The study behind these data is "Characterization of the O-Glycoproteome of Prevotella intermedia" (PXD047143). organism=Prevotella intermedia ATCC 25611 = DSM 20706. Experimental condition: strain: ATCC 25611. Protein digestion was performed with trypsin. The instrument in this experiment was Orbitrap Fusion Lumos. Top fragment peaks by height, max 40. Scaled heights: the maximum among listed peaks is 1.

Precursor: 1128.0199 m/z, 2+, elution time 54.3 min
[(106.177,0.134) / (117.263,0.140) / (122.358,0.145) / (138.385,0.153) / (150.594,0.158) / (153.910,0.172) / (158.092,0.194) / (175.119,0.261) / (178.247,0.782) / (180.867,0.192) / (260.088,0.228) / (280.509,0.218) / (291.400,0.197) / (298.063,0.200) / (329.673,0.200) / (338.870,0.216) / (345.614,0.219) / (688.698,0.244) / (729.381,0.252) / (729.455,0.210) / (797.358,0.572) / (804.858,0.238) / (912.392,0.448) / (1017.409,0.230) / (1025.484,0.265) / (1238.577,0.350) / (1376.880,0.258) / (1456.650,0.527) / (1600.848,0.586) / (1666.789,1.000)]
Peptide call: SDGSLEPLSMNVIDTGMGFER (90%)
PTMs: none; Monoisotopic mass: 2254.0246 Da; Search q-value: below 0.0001; Protein match: Alanine--tRNA ligase (alaS, A0AAD1BIR5); Residues: 237-257
Identified fragments:
1666.79,y15
797.36,y7
1456.65,y13
912.39,y8
1238.58,y11
1025.48,y9
175.12,y1
260.09,b3
158.09,y1-NH3